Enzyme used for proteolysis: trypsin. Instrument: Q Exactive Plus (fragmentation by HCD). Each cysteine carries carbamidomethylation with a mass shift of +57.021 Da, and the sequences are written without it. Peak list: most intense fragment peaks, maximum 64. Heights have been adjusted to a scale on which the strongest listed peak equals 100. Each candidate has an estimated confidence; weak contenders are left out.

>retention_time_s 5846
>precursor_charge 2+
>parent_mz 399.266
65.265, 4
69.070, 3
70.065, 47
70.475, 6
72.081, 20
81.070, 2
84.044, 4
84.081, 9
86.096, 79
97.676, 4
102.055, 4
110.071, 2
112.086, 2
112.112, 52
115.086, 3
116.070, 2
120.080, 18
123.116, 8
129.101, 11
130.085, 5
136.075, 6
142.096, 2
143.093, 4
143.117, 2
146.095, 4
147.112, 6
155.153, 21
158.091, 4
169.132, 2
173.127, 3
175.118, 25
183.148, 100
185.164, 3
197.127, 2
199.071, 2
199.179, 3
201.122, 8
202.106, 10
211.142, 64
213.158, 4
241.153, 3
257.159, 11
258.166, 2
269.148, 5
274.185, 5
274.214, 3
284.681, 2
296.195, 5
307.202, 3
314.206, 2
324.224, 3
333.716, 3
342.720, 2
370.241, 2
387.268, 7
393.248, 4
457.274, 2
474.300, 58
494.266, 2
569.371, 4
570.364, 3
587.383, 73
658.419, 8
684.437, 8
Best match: (+26)-IALSIVR (0.80)
Observed mass: 796.517 Da
Assignments: [(72.081, "immonium V"), (86.096, "immonium L/I"), (112.086, "immonium R-NH3"), (112.112, "a1"), (158.091, "y1-NH3"), (173.127, "int LS-CO"), (175.118, "y1"), (183.148, "a2"), (185.164, "int IV-CO"), (201.122, "int LS"), (211.142, "b2"), (213.158, "int IV"), (257.159, "y2-NH3"), (274.185, "y2"), (296.195, "int LSI-H2O"), (314.206, "int LSI"), (324.224, "b3"), (370.241, "y3-NH3"), (387.268, "y3"), (393.248, "b4-H2O"), (457.274, "y4-NH3"), (474.300, "y4"), (569.371, "y5-H2O"), (587.383, "y5"), (658.419, "y6")]